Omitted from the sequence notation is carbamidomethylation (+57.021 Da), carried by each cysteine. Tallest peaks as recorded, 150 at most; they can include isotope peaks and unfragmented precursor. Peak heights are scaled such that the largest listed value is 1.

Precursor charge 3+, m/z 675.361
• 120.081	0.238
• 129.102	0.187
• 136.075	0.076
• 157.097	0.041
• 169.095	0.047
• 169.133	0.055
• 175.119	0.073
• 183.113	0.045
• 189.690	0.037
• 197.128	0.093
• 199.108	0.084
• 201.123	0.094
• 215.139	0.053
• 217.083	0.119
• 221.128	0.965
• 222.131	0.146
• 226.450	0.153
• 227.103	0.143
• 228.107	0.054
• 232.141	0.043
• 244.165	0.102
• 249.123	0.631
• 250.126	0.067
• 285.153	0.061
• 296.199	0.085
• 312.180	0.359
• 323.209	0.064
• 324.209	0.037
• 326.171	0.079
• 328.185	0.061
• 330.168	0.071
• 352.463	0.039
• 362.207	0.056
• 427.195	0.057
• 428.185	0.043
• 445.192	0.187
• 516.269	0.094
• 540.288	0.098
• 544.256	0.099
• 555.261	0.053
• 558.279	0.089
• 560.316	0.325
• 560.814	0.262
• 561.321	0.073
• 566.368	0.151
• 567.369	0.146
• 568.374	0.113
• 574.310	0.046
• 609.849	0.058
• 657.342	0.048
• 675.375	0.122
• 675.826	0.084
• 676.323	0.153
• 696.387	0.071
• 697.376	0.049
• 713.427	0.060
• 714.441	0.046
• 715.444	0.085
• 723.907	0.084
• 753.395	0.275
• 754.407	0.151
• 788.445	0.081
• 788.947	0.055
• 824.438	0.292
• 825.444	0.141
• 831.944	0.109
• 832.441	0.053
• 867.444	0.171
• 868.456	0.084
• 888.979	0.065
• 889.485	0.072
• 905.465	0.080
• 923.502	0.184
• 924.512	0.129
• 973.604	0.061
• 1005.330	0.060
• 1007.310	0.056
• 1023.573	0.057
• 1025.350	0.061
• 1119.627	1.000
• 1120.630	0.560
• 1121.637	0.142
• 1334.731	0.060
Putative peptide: TFISELDVPVVAGGVLDHR
Reliability: fairly confident
PTMs: none | Calculated mass: 2023.0738 Da | Share of listed intensity explained: 68% | Measured neutral mass: 2023.061 Da | Order taken from the database: T1-F2, S4-E5, L6-D7, P9-V10, G14-V15, L16-D17
Interpreted peaks: immonium F at 120.081; int(GV-CO) at 129.102; int(GV) at 157.097; int(VP-CO) at 169.133; y1 at 175.119; int(IS-H2O) at 183.113; int(VP) at 197.128; int(IS) at 201.123; int(SE) at 217.083; a2 at 221.128; a2 M+1 at 222.131; b2 at 249.123; b2 M+1 at 250.126; int(VAGG) at 285.153; int(VPV) at 296.199; y2 at 312.180; int(LDV) at 328.185; int(ISE) at 330.168; b3 at 362.207; int(SELD) at 445.192; y4 at 540.288; y11++ at 560.316; y11++ M+1 at 560.814; y11++ M+2 at 561.321; y12++ at 609.849; y6 at 696.387; y14++ at 723.907; y7 at 753.395; y8 at 824.438; y8 M+1 at 825.444; y16++ at 831.944; y16++ M+1 at 832.441; b8 at 905.465; y9 at 923.502; y9 M+1 at 924.512; y11 at 1119.627; y11 M+1 at 1120.630; y11 M+2 at 1121.637

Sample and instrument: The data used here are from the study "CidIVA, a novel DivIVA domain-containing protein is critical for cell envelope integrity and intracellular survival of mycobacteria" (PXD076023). Recorded for this sample: organism: Mycobacterium smegmatis; material: cell lysate immunoprecipitate; treatment: anti-FLAG pull-down; time: 12 h growth. The protease here was trypsin. Note that the data were acquired on orbitrap with HCD fragmentation.